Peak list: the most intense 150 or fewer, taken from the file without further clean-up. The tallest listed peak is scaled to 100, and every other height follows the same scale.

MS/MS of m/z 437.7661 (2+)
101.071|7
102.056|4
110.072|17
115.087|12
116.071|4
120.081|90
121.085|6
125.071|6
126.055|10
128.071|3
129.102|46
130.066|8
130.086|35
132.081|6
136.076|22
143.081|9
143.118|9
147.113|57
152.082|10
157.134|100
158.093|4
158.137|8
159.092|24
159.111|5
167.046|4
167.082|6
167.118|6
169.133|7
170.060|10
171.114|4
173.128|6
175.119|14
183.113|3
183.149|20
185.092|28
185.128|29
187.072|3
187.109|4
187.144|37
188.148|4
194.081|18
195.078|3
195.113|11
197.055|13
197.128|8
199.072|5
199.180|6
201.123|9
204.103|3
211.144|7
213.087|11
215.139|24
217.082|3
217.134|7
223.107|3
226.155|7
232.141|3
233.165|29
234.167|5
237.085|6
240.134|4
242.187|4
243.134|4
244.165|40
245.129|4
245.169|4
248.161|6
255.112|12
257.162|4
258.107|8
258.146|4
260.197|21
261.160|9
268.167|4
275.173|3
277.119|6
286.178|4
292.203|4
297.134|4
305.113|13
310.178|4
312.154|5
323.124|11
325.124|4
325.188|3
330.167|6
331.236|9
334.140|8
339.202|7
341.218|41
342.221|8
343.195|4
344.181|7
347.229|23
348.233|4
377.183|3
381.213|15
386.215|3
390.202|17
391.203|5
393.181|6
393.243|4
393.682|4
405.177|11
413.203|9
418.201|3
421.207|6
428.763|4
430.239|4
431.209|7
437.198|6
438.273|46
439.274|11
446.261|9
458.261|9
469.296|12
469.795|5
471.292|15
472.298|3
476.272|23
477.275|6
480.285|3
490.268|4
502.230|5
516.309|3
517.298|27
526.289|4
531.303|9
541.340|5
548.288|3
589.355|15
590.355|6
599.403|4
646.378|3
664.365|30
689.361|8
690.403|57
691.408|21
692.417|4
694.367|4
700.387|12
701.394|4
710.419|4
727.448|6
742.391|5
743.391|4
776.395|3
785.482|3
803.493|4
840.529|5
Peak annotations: 147.113 is y1+ | 260.197 is y2+ | 347.229 is y3+ | 476.272 is y4+ | 589.355 is y5+ | 690.403 is y6+ | 803.493 is y7+ | 185.128 is b2+ | 286.178 is b3+ | 129.102 is y1-H2O+ | 130.086 is y1-NH3+ | 242.187 is y2-H2O+ | 458.261 is y4-H2O+ | 785.482 is y7-H2O+ | 393.243 is y7-H2O++ | 167.118 is b2-H2O+ | 268.167 is b3-H2O+ | 157.134 is a2+ | 428.763 is precursor-H2O++ | 312.154 is int LES-H2O | 330.167 is int LES | 344.181 is int TLE | 102.056 is imm. E | 158.137 is a2+ 13C | 348.233 is y3+ 13C | 477.275 is y4+ 13C | 590.355 is y5+ 13C | 691.408 is y6+ 13C | 692.417 is y6+ 13C2
Suggested sequence: ALTLESLK, almost certain
Modifications: none | Calculated monoisotopic mass: 873.5171 Da | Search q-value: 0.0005 | Neutral mass: 873.518 Da | Stretches of unproven order: none

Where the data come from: Origin (species): Drosophila melanogaster. For digestion, trypsin was used. The instrument in this experiment was Q Exactive; ions were fragmented by HCD.